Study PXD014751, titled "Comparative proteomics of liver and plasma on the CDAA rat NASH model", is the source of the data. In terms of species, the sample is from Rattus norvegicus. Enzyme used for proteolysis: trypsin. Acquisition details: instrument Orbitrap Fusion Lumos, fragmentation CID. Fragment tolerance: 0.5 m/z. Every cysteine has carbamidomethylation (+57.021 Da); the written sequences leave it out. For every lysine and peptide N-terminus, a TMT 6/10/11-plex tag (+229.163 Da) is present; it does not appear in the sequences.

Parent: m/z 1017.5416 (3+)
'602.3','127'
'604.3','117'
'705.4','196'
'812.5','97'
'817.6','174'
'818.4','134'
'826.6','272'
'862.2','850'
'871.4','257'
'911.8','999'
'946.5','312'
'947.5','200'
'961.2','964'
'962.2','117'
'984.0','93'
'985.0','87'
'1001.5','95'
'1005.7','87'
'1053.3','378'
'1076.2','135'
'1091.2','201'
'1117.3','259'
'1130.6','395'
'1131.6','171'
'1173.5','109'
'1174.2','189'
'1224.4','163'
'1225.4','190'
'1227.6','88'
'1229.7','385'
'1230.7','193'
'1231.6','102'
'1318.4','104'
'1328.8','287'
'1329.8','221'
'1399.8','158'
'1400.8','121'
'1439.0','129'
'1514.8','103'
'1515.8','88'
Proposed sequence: WWPGDLGWSVTHAVVLAQLTCLGVR, probability 0.99
Modified residues: only the fixed ones
Elemental formula: C139[13C]4H217N36[15N]O35S
Explained intensity: 86%
Source protein: Peroxisomal acyl-coenzyme A oxidase 2 (Acox2, P97562)
Position in protein: 190-214
Precursor neutral mass: 3049.603 Da
Peak labels: 602.3 [b2+]; 604.3 [y5+]; 705.4 [y6+]; 818.4 [y7+]; 826.6 [b12++]; 862.2 [b13++]; 871.4 [b5+]; 911.8 [b14++]; 946.5 [y8+]; 947.5 [y8+ 13C]; 961.2 [b15++]; 1005.7 [y18++]; 1053.3 [b17++]; 1117.3 [b18++]; 1130.6 [y10+]; 1131.6 [y10+ 13C]; 1173.5 [b19++]; 1224.4 [b20++]; 1225.4 [y23++]; 1227.6 [b8+]; 1229.7 [y11+]; 1230.7 [y11+ 13C]; 1318.4 [y24++]; 1328.8 [y12+]; 1329.8 [y12+ 13C]; 1399.8 [y13+]; 1400.8 [y13+ 13C]; 1439.0 [b24++]; 1514.8 [b11+]; 1515.8 [b11+ 13C]